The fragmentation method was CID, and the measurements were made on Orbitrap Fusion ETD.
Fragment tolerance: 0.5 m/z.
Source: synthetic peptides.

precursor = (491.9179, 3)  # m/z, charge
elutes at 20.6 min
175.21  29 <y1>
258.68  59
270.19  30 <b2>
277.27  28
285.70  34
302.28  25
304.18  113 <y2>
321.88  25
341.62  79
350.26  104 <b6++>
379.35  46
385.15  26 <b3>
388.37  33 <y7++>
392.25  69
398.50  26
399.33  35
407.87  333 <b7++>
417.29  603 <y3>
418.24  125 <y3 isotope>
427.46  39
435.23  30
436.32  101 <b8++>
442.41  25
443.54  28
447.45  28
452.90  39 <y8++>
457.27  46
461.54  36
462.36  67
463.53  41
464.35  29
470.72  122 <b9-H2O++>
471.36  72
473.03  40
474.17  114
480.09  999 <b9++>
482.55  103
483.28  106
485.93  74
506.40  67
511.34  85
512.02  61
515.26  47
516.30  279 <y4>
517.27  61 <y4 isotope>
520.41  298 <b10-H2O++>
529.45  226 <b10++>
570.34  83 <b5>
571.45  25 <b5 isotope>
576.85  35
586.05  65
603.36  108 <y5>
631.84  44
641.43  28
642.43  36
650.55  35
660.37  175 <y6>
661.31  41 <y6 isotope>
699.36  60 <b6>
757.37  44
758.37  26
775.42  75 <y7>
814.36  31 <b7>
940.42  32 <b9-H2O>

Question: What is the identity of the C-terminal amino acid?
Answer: Residue: arginine (R).

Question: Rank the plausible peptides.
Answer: LRDGQEDGSVIER
Certainty: 99%
Could also be: -

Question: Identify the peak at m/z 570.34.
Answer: The identity of the m/z 570.34 peak is b5: the first 5 residues (LRDGQ), charge 1+.

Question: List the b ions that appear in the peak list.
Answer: b2, b3, b5, b6, b7, b8, b9 and b10.

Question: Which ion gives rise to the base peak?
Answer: m/z: 480.09 | Ion: b9++ | Description: the first 9 residues (LRDGQEDGS), charge 2+